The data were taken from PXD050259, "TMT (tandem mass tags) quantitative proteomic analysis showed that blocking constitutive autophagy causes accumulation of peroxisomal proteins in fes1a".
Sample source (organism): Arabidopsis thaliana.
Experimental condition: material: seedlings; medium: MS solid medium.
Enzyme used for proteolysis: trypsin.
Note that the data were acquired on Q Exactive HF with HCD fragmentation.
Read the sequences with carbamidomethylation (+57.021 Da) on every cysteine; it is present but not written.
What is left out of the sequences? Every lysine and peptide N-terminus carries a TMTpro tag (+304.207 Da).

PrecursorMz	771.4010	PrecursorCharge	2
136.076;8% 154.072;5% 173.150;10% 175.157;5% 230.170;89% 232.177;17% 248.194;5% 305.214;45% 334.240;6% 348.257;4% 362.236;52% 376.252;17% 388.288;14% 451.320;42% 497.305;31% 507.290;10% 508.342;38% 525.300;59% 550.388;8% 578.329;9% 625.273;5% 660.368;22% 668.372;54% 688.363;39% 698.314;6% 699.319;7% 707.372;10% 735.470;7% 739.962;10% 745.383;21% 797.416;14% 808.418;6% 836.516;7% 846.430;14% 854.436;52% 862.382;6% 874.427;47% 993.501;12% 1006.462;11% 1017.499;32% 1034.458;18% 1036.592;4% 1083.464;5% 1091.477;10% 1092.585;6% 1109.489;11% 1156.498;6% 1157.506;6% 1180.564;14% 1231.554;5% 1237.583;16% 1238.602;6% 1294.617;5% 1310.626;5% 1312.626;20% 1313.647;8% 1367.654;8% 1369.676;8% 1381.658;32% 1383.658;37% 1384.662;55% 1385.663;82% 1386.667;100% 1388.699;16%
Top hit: GYYGECGK
Certainty: 0.99
Not ruled out: none in contention
Precursor mass error: +2.2 ppm; Observed mass: 1540.787 Da; Residues whose order the peaks leave open: none
Peak labels: 451.320 [y1], 508.342 [y2], 668.372 [y3], 797.416 [y4], 854.436 [y5], 1017.499 [y6], 1180.564 [y7], 362.236 [b1], 525.300 [b2], 688.363 [b3], 745.383 [b4], 874.427 [b5], 1034.458 [b6], 1091.477 [b7], 507.290 [b2-H2O], 334.240 [a1], 497.305 [a2], 660.368 [a3], 846.430 [a5], 1006.462 [a6], 136.076 [imm(Y)], 305.214 [intact tag]